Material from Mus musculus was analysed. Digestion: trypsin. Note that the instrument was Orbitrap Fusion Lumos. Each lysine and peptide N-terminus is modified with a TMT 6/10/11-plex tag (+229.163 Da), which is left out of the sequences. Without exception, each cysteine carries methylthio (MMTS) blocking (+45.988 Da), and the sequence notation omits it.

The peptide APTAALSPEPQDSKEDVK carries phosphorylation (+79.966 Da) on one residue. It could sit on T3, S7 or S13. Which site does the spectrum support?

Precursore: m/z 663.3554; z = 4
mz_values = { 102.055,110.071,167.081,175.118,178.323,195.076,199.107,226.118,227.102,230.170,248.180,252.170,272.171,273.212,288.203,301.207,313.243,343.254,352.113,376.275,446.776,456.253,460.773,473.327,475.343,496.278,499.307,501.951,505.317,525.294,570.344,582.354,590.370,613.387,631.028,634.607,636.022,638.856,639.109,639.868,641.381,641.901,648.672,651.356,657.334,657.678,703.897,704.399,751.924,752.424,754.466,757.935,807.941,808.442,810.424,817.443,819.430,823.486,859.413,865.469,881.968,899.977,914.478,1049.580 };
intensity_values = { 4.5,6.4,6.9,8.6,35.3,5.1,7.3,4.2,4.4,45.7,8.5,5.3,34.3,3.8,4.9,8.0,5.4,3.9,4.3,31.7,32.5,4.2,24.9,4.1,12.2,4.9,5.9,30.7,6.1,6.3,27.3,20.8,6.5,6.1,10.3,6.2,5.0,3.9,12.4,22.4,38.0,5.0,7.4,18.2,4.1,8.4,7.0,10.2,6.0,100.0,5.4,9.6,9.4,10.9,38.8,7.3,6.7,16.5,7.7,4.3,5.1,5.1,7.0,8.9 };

The peptide is APTAALS(+79.97)PEPQDSKEDVK; the site is S7. On the basis of b3 at 499.307, b4 at 570.344 and b5 at 641.381, the site that fits is S7, not T3. With the modification on S7 there is a fit to y9^3+ at 501.951, y7^2+ at 639.868 and y9^2+ at 752.424; with it on S13 there is not.

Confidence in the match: 99%
Peak labels: 102.055 = E immonium | 199.107 = internal-PT | 226.118 = internal-PQ | 227.102 = internal-PE | 230.170 = whole tag | 273.212 = a1 | 301.207 = b1 | 376.275 = y1 | 475.343 = y2 | 499.307 = b3 | 501.951 = y9^3+ | 570.344 = b4 | 582.354 = y6^2+ | 590.370 = y3 | 613.387 = a5 | 638.856 = parent-98^4+ | 639.868 = y7^2+ | 641.381 = b5 | 703.897 = y8^2+ | 704.399 = y8^2+ iso1 | 752.424 = y9^2+ | 754.466 = b6 | 807.941 = y10-18^2+ | 808.442 = y10-18^2+ iso1 | 823.486 = b7-98 | 865.469 = y11^2+ | 899.977 = y12-98^2+ | 914.478 = internal-PQDSKE | 1049.580 = b9-98